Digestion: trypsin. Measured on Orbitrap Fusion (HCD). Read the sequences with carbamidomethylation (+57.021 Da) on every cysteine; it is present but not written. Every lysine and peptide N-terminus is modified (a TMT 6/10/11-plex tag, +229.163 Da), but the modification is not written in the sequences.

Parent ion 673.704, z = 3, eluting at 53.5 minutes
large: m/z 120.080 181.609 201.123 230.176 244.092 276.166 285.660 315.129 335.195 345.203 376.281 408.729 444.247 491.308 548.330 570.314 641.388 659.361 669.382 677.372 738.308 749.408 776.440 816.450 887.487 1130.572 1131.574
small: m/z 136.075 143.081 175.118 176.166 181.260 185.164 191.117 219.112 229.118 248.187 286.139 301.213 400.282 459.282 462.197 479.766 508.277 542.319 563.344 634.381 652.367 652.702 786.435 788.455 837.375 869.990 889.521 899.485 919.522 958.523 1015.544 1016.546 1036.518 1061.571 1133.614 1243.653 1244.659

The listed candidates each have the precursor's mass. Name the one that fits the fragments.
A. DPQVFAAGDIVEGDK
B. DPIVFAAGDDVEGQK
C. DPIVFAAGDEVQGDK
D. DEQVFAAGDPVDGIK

Answer: A, DPQVFAAGDIVEGDK.

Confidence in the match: 99%
Interpreted peaks: {"376.281": "y1", "491.308": "y2", "548.330": "y3", "677.372": "y4", "776.440": "y5", "889.521": "y6", "1061.571": "y8", "345.203": "b1", "570.314": "b3", "669.382": "b4", "816.450": "b5", "887.487": "b6", "958.523": "b7", "1015.544": "b8", "1130.572": "b9", "1243.653": "b10", "659.361": "y4-18", "652.367": "b4-17", "542.319": "a3", "641.388": "a4", "788.455": "a5", "143.081": "int(AA)", "191.117": "int(FA-28)", "201.123": "int(DI-28)", "219.112": "int(FA)", "229.118": "int(DI)", "244.092": "int(AGD)", "286.139": "int(GDI)", "315.129": "int(AAGD)", "120.080": "immonium F", "1016.546": "b8 iso1", "1131.574": "b9 iso1", "1244.659": "b10 iso1"}